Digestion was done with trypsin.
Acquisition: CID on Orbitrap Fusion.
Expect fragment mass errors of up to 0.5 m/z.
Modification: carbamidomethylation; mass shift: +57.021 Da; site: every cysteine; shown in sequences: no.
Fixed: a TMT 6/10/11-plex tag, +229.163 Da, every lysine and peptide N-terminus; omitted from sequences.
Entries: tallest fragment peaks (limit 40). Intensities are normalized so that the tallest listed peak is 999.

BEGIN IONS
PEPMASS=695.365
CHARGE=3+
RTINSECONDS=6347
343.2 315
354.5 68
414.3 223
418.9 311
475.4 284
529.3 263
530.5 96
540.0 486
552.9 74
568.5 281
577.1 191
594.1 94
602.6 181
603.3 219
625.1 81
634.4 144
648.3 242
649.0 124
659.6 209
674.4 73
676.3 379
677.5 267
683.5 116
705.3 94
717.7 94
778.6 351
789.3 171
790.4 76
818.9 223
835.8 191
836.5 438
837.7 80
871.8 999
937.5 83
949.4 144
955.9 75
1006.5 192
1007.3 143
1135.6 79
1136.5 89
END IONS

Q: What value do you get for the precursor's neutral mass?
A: 2083.073 Da, the result of (m/z minus 1.00728) times 3.

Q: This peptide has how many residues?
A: 16 amino acid residues.

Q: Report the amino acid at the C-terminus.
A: Arginine, written R.

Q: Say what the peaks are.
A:
y(3)+: 343.2
y(4)+: 414.3
y(5)+: 529.3
y(6)+: 676.3
y(7)+: 789.3
y(8)+: 949.4
y(9)+: 1006.5
y(11)++: 625.1
b(4)++: 354.5
b(5)++: 418.9
b(7)++: 540.0
b(9)++: 648.3
b(10)++: 705.3
b(11)++: 778.6
b(12)++: 835.8
b(13)++: 871.8
b(15)++: 955.9
y(8)++ or b(6)++: 475.4
b(8)++ or y(10)++: 568.5
y(5)+ iso1: 530.5
y(7)+ iso1: 790.4
y(9)+ iso1: 1007.3

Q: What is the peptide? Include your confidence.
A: HVQLELEGCLFDAPAR
Posterior probability: 99%

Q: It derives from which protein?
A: F-box domain-containing protein (PAPYR_3496, A0ABQ8UMQ5), residues 780 to 795.